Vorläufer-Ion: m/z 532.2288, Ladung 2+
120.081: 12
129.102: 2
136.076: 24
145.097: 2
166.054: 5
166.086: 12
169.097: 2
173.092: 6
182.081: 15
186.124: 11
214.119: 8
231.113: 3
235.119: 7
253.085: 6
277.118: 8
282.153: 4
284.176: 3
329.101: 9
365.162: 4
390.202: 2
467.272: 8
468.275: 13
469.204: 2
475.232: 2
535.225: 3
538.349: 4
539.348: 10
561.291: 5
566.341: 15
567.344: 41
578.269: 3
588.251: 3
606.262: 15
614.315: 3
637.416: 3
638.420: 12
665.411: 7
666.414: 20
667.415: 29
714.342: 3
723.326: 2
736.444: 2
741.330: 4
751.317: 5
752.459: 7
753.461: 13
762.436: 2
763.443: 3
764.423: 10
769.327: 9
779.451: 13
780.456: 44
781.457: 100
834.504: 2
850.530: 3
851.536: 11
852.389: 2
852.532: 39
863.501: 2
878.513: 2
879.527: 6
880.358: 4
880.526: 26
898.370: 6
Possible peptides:
#1 HPGDQAYEF - 99%
Mods: none
Theoretical neutral mass: 1062.4407 Da
Bond coverage: 5 of 8
Source protein: Zinc finger protein 12 (ZNF12, P17014)
Taxon: Homo sapiens
Order not fixed by the main ion series: H1-P2, G3-Q5
Annotated peaks: 166.086 -> y1; 235.119 -> b2; 535.225 -> b5; 606.262 -> b6; 769.327 -> b7; 898.370 -> b8; 277.118 -> y2-H2O; 588.251 -> b6-H2O; 751.317 -> b7-H2O; 880.358 -> b8-H2O; 578.269 -> a6; 741.330 -> a7; 120.081 -> imm F; 136.076 -> imm Y

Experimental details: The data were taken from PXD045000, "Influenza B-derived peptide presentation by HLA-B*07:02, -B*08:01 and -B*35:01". The sample was obtained from Homo sapiens. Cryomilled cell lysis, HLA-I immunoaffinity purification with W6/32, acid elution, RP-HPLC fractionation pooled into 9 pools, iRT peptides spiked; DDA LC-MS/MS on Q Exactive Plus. Peptides analyzed as is, no protease digest.